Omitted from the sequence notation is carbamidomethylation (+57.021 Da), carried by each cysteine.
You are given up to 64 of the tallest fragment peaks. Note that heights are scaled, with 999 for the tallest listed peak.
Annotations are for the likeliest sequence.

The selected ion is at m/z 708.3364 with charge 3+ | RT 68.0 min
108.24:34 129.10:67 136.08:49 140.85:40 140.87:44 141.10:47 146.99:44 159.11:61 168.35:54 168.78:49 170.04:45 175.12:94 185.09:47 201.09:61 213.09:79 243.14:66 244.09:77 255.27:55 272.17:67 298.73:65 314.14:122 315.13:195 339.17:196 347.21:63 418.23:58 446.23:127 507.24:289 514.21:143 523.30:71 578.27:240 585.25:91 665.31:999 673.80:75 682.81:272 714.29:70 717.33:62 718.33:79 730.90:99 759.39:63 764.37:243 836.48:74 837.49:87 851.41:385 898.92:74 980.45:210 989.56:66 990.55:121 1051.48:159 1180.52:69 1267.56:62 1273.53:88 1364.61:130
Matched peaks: 175.12 = y1; 347.21 = y3; 507.24 = y4; 578.27 = y5; 665.31 = y6; 764.37 = y7; 851.41 = y8; 980.45 = y9; 1051.48 = y10; 1180.52 = y11; 1267.56 = y12; 1364.61 = y13; 682.81 = y13++; 718.33 = y14++; 446.23 = b5; 759.39 = b8; 673.80 = y13-H2O++; 244.09 = b3-H2O; 315.13 = b4-H2O; 418.23 = a5; 185.09 = int(PS); 201.09 = int(EA); 243.14 = int(LE); 314.14 = int(PSE); 514.21 = int(PSEAE)
Best hit: SSSALLEAPSEAESVSACATR (99%)
Modified residues: only the fixed ones
Monoisotopic mass: 2121.9848 Da
Matched intensity: 70%
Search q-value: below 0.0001
Source protein: Thrombospondin type 1 domain-containing protein (TGME49_209060, S8GKK0)
Taxon: Toxoplasma gondii
Neutral mass: 2121.987 Da

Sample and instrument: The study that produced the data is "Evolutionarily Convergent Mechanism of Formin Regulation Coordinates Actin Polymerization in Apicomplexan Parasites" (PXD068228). The material is from Toxoplasma gondii ME49. The sample: strain: ME49; extract: in-gel tryptic digest. The proteins were cleaved with trypsin. Acquisition was done on Orbitrap Eclipse.